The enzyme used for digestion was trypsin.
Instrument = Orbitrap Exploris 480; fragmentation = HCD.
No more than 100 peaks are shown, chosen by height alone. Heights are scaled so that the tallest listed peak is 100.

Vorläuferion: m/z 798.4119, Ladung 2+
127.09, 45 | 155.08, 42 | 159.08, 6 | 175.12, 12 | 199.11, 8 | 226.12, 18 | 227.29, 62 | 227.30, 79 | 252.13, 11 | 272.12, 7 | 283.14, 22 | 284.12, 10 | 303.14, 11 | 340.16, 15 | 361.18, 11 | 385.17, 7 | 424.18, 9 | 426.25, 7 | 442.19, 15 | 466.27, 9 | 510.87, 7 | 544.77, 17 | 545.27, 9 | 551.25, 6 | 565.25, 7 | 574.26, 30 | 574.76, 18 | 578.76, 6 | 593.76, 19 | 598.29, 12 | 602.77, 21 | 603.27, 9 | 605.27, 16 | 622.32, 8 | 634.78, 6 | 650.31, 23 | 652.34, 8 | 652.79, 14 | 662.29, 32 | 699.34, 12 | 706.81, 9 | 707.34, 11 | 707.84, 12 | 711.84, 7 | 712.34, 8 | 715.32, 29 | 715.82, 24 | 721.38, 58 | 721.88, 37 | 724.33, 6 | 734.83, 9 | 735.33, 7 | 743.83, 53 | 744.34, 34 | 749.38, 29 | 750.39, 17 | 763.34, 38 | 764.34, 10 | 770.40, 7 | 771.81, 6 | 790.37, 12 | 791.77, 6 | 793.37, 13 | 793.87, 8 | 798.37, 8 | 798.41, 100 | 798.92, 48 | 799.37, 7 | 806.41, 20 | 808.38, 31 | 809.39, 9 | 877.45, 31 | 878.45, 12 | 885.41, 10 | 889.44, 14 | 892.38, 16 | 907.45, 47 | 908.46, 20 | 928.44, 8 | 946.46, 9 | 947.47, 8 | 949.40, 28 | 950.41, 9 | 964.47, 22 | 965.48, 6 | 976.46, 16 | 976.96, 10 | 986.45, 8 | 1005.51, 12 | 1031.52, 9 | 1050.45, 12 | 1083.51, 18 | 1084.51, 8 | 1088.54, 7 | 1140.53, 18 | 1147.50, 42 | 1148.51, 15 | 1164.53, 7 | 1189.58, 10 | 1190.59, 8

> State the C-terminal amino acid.
That is arginine (R).

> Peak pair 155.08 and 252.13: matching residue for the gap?
A residue mass of 97.05, that of proline (P), matches the observed gap of 97.05.

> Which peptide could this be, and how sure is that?
* GPPPELQPQPEGPPR | near certain

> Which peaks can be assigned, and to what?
[(175.12, "y1"), (426.25, "y4"), (652.34, "y6"), (877.45, "y8"), (1005.51, "y9"), (721.38, "y13++"), (155.08, "b2"), (252.13, "b3"), (127.09, "a2"), (798.41, "parent++"), (721.88, "y13++ isotope"), (798.92, "parent++ isotope"), (878.45, "y8 isotope")]

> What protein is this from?
Laminin subunit alpha-5 (LAMA5, O15230), residues 3229 to 3243.

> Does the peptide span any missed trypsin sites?
None.

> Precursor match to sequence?
Compared with the calculated m/z (798.4125), the error amounts to -0.7 ppm.